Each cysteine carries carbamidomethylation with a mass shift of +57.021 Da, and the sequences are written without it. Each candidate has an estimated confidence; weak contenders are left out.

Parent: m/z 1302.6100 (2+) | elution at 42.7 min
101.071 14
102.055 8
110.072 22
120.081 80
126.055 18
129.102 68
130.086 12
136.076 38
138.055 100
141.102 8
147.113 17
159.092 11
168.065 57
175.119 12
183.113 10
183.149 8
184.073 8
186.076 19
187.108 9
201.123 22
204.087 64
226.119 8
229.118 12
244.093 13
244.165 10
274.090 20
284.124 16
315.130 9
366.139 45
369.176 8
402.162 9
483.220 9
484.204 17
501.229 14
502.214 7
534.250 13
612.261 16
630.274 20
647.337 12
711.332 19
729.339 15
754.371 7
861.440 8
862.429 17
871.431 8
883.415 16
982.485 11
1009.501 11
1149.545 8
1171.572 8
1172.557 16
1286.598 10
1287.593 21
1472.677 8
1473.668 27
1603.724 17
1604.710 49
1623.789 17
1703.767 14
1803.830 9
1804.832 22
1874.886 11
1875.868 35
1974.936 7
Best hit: EVSADQVATVMWDYFSQLSNN[Deamidated]AK (prob. 0.50); else EVSADQVATVMWDYFSQLSN[Deamidated]NAK (prob. 0.45)
The fragments leave the site open.
Taxon: Homo sapiens
Peak identities under the best match:
mz,ion
120.08,F immonium
129.10,y1-H2O
1604.71,y13
136.08,Y immonium
1875.87,y16
1473.67,y12
201.12,a2
1804.83,y15
1287.59,y11
630.27,b6
711.33,b7-H2O
862.43,y8
484.20,b5-H2O
147.11,y1
1172.56,y10
612.26,b6-H2O
883.42,b9-H2O
729.34,b7
1703.77,y14
101.07,Q immonium
534.25,y5
244.09,int(DQ)
130.09,y1-NH3
647.34,y6
229.12,b2
159.09,W immonium
1009.50,y9
982.49,b10-H2O
402.16,int(SADQ)
315.13,int(ADQ)
187.11,int(VS)
102.06,a1
369.18,b4-H2O
502.21,b5
1974.94,y17

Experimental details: The sample comes from Homo sapiens. Sample conditions: material: blood plasma; clinical group: obesity; extract: undepleted plasma digest. Fragmentation = HCD.